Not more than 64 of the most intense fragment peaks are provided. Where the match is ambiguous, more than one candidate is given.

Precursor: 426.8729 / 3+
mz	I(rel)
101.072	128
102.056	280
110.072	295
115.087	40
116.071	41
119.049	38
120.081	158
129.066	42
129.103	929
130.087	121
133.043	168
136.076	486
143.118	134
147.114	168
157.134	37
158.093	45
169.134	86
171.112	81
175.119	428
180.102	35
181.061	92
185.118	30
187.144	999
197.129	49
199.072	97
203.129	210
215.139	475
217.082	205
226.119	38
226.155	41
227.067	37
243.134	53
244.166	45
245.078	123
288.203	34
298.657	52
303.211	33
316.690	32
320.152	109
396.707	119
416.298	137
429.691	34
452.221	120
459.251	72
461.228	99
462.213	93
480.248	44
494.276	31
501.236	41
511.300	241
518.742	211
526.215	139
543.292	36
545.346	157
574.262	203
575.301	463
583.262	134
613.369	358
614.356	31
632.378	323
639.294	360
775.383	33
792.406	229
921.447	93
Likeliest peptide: LEDEC(+57.02)SELKR
Match probability: 0.99
Modifications: carbamidomethylation on C5 | Calculated monoisotopic mass: 1277.5922 Da | Cleavages seen: 9 of 9 | Measured neutral mass: 1277.597 Da | Residues the ladder does not order: none
Peak assignments: {"102.056": "imm. E", "133.043": "imm. C(cam)", "158.093": "y1-NH3", "175.119": "y1", "215.139": "a2", "243.134": "b2", "303.211": "y2", "316.690": "y5++", "396.707": "y6++", "416.298": "y3", "452.221": "y7-H2O++", "461.228": "y7++", "518.742": "y8++", "545.346": "y4", "574.262": "y9-H2O++", "583.262": "y9++", "632.378": "y5", "775.383": "y6-NH3", "792.406": "y6", "921.447": "y7"}

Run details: Organisms in this study: Homo sapiens and Mus musculus. Sample details: material: iPSC-derived cardiomyocytes; time: day 39 of differentiation; extract: mitochondria-enriched protein extract. Proteolysis was carried out with trypsin. Mass spectrometer: Q Exactive.